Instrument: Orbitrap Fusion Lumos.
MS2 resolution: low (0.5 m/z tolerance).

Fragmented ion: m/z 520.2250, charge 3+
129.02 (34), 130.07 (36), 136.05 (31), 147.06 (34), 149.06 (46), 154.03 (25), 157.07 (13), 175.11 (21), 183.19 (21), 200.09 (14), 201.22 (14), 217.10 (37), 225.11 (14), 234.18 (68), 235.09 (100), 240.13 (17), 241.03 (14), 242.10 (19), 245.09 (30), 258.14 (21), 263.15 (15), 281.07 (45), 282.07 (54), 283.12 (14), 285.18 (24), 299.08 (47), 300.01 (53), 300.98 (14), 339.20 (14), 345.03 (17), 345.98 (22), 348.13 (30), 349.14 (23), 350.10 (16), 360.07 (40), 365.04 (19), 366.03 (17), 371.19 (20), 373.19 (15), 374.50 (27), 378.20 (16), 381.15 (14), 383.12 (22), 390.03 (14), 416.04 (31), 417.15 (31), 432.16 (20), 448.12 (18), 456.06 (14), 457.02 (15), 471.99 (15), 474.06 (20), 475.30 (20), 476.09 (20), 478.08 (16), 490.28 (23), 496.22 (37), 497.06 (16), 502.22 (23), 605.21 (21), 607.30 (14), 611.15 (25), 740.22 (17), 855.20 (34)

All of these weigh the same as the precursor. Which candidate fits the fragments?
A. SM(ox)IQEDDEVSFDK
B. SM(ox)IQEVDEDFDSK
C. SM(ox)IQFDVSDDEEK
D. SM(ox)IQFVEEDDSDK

B = SM(ox)IQEVDEDFDSK. How many b and y ions does each candidate match? 7 for A, 13 for B, 4 for C and 6 for D.

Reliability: confident, 99%
Explained peaks:
y1-H2O: 129.02
y1: 147.06
y2-NH3 or b2-H2O: 217.10
y2: 234.18
b2: 235.09
b3: 348.13
y3: 349.14
b4: 476.09
y4: 496.22
y4 isotope: 497.06
b5: 605.21
y5: 611.15
y6: 740.22
y7: 855.20